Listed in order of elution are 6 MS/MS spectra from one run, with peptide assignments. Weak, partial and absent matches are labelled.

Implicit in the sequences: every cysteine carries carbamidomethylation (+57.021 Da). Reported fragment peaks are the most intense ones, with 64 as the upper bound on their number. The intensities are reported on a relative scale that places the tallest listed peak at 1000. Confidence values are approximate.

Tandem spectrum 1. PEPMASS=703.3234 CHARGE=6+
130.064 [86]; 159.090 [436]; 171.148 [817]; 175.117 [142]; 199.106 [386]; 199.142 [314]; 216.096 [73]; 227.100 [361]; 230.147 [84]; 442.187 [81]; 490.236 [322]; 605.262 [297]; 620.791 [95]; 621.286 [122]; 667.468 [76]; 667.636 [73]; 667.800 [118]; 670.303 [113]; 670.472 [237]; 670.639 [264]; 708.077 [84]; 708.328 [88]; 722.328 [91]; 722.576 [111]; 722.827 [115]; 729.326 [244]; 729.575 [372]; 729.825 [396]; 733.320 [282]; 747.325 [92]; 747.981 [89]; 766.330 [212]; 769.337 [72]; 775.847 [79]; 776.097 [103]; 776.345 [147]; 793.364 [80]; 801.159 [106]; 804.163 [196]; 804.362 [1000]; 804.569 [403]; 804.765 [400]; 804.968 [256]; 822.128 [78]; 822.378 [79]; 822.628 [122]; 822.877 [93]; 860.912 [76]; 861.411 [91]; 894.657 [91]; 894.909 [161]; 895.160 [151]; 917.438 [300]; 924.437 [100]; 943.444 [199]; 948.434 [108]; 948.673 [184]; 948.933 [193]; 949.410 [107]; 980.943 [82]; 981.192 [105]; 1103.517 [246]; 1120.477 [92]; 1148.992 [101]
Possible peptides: not identified
Observed mass: 4213.897 Da

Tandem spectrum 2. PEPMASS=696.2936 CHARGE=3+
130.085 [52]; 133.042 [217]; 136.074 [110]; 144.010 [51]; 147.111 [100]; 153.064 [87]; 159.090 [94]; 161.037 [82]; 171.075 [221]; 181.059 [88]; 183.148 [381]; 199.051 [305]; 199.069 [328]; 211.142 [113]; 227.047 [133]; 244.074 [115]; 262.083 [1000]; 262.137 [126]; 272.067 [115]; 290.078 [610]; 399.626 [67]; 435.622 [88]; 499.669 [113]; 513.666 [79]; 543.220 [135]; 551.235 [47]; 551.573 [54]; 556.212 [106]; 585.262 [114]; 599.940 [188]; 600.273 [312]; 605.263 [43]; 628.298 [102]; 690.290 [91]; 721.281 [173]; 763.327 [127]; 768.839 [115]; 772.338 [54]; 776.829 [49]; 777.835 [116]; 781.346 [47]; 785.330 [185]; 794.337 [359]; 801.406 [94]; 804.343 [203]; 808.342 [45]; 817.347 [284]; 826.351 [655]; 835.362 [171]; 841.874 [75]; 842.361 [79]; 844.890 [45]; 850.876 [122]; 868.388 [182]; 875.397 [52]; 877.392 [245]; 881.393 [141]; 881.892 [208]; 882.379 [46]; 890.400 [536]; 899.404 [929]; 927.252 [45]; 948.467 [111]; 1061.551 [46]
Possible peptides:
1. CEPIGCDGVLFSTHTLDK plus a calcium ion in place of two protons (+37.947 Da), site not determined (90%)
Source protein: ADAMTS-like protein 2 (Adamtsl2, Q7TSK7)
Position in protein: 185-202
Observed mass: 2085.859 Da
Peak assignments:
- 147.111: y1+
- 262.137: y2+
- 801.406: y7+
- 948.467: y8+
- 1061.551: y9+
- 794.337: y14++
- 850.876: y15++
- 899.404: y16++
- 599.940: y16+++
- 290.078: b2+
- 927.252: b8+
- 130.085: y1-NH3+
- 785.330: y14-H2O++
- 841.874: y15-H2O++
- 842.361: y15-NH3++
- 890.400: y16-H2O++
- 272.067: b2-H2O+
- 133.042: a1+
- 262.083: a2+
- 690.290: p-H2O+++
- 183.148: internal PI-CO
- 211.142: internal PI
- 600.273: y16+++ 13C

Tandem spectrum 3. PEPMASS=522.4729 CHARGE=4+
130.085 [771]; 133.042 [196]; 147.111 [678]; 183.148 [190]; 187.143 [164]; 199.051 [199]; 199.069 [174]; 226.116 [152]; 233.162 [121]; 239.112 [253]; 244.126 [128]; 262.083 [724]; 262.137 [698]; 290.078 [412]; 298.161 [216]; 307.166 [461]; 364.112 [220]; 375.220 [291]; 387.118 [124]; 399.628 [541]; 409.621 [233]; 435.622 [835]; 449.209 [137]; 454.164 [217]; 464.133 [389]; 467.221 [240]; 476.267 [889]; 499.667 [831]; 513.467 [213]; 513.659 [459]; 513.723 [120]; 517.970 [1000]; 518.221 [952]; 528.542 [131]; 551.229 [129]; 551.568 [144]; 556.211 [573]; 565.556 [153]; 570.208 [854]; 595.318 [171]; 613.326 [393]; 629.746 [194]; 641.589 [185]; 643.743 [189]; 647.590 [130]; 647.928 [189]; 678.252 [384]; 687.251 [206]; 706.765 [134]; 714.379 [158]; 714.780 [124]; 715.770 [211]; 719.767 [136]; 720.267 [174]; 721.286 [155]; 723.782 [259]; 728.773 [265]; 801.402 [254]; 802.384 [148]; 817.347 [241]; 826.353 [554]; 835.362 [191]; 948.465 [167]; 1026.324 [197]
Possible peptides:
1. CEPIGCDGVLFSTHTLDK, carrying a calcium ion in place of two protons (+37.947 Da) at an undetermined site (90%)
Source protein: ADAMTS-like protein 2 (Adamtsl2, Q7TSK7)
Position in protein: 185-202
Observed mass: 2085.862 Da
Peak assignments:
- 147.111: y1+
- 262.137: y2+
- 375.220: y3+
- 476.267: y4+
- 613.326: y5+
- 307.166: y5++
- 801.402: y7+
- 948.465: y8+
- 290.078: b2+
- 1026.324: b9+
- 130.085: y1-NH3+
- 244.126: y2-H2O+
- 595.318: y5-H2O+
- 298.161: y5-H2O++
- 133.042: a1+
- 262.083: a2+
- 517.970: p-H2O++++
- 518.221: p-NH3++++
- 239.112: internal TH
- 467.221: internal HTLD

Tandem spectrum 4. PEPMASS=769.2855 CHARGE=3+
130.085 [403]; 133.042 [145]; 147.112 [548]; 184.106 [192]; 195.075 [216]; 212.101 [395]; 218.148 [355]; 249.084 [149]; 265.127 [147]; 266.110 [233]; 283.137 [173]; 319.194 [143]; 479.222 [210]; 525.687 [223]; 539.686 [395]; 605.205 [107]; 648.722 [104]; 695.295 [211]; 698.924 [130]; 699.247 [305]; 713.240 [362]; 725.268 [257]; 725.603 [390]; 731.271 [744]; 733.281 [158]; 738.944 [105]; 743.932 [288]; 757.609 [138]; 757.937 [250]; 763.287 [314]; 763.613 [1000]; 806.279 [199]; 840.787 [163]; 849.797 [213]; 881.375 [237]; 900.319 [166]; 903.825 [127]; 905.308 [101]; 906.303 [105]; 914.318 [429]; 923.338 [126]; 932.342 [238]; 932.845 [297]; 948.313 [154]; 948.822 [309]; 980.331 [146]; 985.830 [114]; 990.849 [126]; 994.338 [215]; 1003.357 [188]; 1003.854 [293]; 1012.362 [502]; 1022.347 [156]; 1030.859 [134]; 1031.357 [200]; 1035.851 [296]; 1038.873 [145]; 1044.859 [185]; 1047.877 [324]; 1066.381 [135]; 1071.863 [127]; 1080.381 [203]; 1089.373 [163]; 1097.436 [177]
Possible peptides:
1. NPACGPQWEMSEWSECTAK, carrying a calcium ion in place of two protons (+37.947 Da) at an undetermined site (90%)
Source protein: ADAMTS-like protein 2 (Adamtsl2, Q7TSK7)
Position in protein: 688-706
Observed mass: 2304.835 Da
Peak assignments:
- 147.112: y1+
- 218.148: y2+
- 319.194: y3+
- 479.222: y4+
- 695.295: y6+
- 881.375: y7+
- 1097.436: y9+
- 903.825: y14++
- 932.342: y15++
- 1012.362: y16++
- 1047.877: y17++
- 698.924: y17+++
- 731.271: y18+++
- 212.101: b2+
- 283.137: b3+
- 130.085: y1-NH3+
- 923.338: y15-H2O++
- 1003.357: y16-H2O++
- 1003.854: y16-NH3++
- 1038.873: y17-H2O++
- 195.075: b2-NH3+
- 265.127: b3-H2O+
- 266.110: b3-NH3+
- 184.106: a2+
- 763.287: p-H2O+++
- 763.613: p-NH3+++
- 133.042: C(cam) immonium
- 932.845: y15++ 13C

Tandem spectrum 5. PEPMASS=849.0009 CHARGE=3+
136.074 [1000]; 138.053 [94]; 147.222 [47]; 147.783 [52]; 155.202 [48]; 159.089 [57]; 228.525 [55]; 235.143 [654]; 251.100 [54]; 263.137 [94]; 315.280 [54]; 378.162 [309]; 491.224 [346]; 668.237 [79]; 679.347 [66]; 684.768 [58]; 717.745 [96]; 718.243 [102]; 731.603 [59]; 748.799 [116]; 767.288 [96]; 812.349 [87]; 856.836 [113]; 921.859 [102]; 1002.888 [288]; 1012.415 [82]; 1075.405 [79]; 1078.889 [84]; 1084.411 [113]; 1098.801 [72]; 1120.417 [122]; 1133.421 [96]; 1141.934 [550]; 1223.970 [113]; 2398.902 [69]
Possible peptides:
1. VYDYYETDEFAVAEYSAPCSK plus a calcium ion in place of two protons (+37.947 Da), site not determined (40%)
Observed mass: 2543.981 Da
Peak assignments:
- 491.224: y4+
- 812.349: y7+
- 748.799: y13++
- 856.836: y15++
- 1002.888: y17++
- 1084.411: y18++
- 1141.934: y19++
- 263.137: b2+
- 378.162: b3+
- 2398.902: b20+
- 1075.405: y18-H2O++
- 1133.421: y19-NH3++
- 235.143: a2+
- 251.100: internal YS
- 136.074: Y immonium

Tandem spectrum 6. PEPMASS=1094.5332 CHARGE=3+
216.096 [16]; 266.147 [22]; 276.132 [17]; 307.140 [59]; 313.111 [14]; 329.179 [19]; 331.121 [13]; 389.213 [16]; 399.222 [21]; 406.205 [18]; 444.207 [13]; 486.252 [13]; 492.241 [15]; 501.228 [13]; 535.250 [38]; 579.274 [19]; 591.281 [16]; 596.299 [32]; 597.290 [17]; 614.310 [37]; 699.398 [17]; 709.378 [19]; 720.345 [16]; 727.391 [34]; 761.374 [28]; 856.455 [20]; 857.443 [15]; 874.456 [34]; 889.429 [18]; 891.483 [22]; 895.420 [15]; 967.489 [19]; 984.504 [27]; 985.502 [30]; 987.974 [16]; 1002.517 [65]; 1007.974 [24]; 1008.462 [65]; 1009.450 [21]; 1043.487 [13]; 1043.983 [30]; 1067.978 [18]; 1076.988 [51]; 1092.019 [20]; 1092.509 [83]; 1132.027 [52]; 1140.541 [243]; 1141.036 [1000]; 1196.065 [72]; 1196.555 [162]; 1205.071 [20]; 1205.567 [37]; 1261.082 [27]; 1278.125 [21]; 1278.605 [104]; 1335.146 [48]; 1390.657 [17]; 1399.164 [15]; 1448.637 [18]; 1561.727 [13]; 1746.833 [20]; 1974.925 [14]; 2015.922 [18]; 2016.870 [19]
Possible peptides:
1. LGLN(deam)SQLFQPPAPEVELGPSRGQESNEVCK (40%)
2. LGLNSQLFQPPAPEVELGPSRGQESN(deam)EVCK (30%)
3. LGLNSQLFQPPAPEVELGPSRGQ(deam)ESNEVCK (10%)
Source protein: ADAMTS-like protein 2 (Adamtsl2, Q7TSK7)
Position in protein: 386-415
Observed mass: 3280.578 Da
Peak assignments for the first candidate:
- 307.140: y2+
- 406.205: y3+
- 535.250: y4+
- 1007.974: y18++
- 1043.487: y19++
- 1092.019: y20++
- 1140.541: y21++
- 399.222: b4+
- 486.252: b5+
- 614.310: b6+
- 727.391: b7+
- 874.456: b8+
- 1002.517: b9+
- 1132.027: y21-NH3++
- 1196.065: y22-NH3++
- 596.299: b6-H2O+
- 597.290: b6-NH3+
- 709.378: b7-H2O+
- 856.455: b8-H2O+
- 857.443: b8-NH3+
- 984.504: b9-H2O+
- 985.502: b9-NH3+
- 699.398: a7+
- 266.147: internal PPA
- 313.111: internal N(deam)SQ-H2O
- 329.179: internal SQL
- 331.121: internal N(deam)SQ
- 389.213: internal QLF
- 444.207: internal LN(deam)SQ
- 492.241: internal PPAPE
- 1043.983: y19++ 13C

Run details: The material is from Mus musculus. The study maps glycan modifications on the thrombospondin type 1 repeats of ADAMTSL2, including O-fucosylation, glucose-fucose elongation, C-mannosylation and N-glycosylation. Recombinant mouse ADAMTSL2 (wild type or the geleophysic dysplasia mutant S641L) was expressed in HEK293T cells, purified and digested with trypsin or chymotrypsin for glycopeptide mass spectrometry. Sample conditions: strain: HEK293T (expression host); material: purified recombinant ADAMTSL2-Myc-6xHis protein. Enzymatic digestion was performed using trypsin. Fragmentation: HCD; instrument: Q Exactive.